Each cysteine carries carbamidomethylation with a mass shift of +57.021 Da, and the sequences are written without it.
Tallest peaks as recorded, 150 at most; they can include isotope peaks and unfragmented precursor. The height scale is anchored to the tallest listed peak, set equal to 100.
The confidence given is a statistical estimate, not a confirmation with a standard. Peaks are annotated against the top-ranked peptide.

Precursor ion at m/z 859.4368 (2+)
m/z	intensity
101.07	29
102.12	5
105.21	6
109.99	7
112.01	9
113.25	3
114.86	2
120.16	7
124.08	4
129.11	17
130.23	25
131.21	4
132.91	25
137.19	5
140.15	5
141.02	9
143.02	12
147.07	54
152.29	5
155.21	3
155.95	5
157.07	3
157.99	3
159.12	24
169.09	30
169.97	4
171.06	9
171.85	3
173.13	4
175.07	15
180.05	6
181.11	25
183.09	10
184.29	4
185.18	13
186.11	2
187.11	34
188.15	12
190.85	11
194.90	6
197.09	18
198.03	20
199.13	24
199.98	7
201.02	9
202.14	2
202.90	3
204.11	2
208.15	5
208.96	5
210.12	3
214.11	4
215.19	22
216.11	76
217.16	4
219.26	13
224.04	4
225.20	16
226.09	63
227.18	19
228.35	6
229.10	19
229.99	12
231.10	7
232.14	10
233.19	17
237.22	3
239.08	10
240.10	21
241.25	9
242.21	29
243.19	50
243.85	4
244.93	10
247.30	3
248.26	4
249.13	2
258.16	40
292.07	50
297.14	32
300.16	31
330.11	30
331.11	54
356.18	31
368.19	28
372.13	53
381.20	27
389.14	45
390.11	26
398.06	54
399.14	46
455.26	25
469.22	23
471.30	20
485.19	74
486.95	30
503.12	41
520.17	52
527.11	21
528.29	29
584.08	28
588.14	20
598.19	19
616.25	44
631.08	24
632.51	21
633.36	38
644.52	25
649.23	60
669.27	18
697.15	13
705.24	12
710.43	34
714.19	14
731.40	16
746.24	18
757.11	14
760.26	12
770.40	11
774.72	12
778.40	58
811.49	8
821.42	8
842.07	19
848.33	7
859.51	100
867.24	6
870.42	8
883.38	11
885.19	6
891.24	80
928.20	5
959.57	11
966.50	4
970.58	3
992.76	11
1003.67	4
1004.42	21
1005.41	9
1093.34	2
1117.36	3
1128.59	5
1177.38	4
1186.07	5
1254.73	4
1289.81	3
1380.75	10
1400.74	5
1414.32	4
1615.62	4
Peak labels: {"891.24": "y(7)", "649.23": "y(5)", "778.40": "y(6)", "147.07": "y(1)", "520.17": "y(4)", "389.14": "y(3)", "503.12": "y(4)-NH3 or y(8)^2", "187.11": "b(2)", "297.14": "b(3)-H2O", "169.09": "b(2)-H2O", "159.12": "a(2)", "469.22": "b(5)-NH3", "1004.42": "y(8)", "129.11": "y(1)-H2O", "714.19": "b(7)", "697.15": "b(7)-NH3", "760.26": "y(6)-H2O", "1005.41": "y(8) isotope"}
Candidate sequences:
  VSQNGDILIEEMIEK (0.98)
PTMs: none; Theoretical neutral mass: 1716.8604 Da; Precursor mass error: -0.8 ppm; Explained intensity: 23%; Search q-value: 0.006; Observed mass: 1716.859 Da

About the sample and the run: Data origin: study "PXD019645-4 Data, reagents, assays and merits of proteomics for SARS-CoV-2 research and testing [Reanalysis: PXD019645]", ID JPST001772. Protease: trypsin. The experiment used Orbitrap Fusion Lumos as its mass spectrometer. Low-resolution MS/MS; allow 0.5 m/z on fragment masses.